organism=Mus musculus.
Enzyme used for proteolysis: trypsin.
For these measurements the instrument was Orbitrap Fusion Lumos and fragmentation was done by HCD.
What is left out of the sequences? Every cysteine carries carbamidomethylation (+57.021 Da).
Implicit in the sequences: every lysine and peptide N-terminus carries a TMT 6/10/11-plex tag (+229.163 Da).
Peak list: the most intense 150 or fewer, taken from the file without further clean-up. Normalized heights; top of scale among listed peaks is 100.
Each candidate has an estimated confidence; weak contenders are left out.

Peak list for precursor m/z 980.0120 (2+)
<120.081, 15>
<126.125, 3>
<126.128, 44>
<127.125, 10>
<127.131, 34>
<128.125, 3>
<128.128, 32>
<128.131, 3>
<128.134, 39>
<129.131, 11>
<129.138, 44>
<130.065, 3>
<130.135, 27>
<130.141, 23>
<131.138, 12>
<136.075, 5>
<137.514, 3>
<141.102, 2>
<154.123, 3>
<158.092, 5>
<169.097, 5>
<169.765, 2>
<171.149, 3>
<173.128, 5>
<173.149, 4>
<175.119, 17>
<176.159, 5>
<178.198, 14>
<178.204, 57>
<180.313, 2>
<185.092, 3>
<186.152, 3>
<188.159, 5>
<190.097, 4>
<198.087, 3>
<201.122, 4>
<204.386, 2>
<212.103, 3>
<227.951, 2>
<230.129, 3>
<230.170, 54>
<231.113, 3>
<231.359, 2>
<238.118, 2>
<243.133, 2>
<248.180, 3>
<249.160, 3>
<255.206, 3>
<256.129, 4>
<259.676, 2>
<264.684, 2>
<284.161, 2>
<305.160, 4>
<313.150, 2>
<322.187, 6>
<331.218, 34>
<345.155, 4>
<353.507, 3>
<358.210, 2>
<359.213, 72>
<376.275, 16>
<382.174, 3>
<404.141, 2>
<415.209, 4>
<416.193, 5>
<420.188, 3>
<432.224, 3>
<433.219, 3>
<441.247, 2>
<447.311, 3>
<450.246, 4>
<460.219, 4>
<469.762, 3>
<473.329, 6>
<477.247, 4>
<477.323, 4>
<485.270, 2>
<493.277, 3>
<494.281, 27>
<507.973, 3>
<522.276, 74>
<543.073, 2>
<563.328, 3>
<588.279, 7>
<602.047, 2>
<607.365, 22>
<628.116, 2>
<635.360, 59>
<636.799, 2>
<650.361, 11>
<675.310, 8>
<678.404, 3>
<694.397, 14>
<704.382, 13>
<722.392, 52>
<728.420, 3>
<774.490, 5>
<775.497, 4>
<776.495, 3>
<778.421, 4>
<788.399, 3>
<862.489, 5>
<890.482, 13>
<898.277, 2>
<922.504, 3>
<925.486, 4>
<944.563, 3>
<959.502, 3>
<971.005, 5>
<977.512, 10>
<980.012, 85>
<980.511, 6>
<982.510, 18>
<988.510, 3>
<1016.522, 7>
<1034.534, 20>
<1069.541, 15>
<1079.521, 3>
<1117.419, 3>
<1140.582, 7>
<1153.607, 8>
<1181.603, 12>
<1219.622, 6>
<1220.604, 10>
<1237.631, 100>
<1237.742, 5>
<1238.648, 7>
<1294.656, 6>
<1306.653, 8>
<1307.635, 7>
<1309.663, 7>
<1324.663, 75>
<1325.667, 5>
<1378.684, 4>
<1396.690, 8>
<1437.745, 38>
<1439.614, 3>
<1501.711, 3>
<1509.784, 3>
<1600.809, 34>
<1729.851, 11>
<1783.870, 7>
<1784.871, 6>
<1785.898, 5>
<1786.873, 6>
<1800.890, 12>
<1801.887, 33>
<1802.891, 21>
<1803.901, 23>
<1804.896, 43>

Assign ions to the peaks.
175.119 -> y1 +R; 322.187 -> y2 +F; 450.246 -> y3 +Q; 563.328 -> y4 +L; 650.361 -> y5 +S; 778.421 -> y6 +Q; 925.486 -> y7 +F; 982.510 -> y8 +G; 1069.541 -> y9 +S; 1140.582 -> y10 +A; 1237.631 -> y11 +P; 1324.663 -> y12 +S; 1437.745 -> y13 +L; 1600.809 -> y14 +Y; 359.213 -> b1 +E; 522.276 -> b2 +Y; 635.360 -> b3 +L; 722.392 -> b4 +S; 890.482 -> b6 +PA; 977.512 -> b7 +S; 1034.534 -> b8 +G; 1181.603 -> b9 +F; 1309.663 -> b10 +Q; 1396.690 -> b11 +S; 1509.784 -> b12 +L; 158.092 -> y1-NH3; 305.160 -> y2-NH3; 433.219 -> y3-NH3; 1219.622 -> y11-H2O; 1220.604 -> y11-NH3; 1306.653 -> y12-H2O; 1307.635 -> y12-NH3; 704.382 -> b4-H2O; 959.502 -> b7-H2O; 1016.522 -> b8-H2O; 1378.684 -> b11-H2O; 331.218 -> a1; 494.281 -> a2; 607.365 -> a3; 694.397 -> a4; 862.489 -> a6; 1153.607 -> a9; 971.005 -> p-H2O++; 980.012 -> p++; 141.102 -> int PA-CO; 169.097 -> int PA; 173.128 -> int LS-CO; 185.092 -> int SP; 201.122 -> int LS; 238.118 -> int SPA-H2O; 256.129 -> int SPA; 313.150 -> int PASG; 420.188 -> int SGFQ; 460.219 -> int PASGF; 588.279 -> int PASGFQ; 120.081 -> Imm-F; 136.075 -> Imm-Y; 230.170 -> intact tag; 126.125 -> reporter; 126.128 -> reporter; 127.125 -> reporter; 127.131 -> reporter; 128.125 -> reporter; 128.128 -> reporter; 128.131 -> reporter; 128.134 -> reporter; 129.131 -> reporter; 129.138 -> reporter; 130.135 -> reporter; 130.141 -> reporter; 131.138 -> reporter; 980.511 -> p++ M+1; 1325.667 -> y12 M+1

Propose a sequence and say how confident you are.
EYLSPASGFQSLQFR
Confidence: 99%

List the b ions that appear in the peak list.
b1, b2, b3, b4, b6, b7, b8, b9, b10, b11 and b12.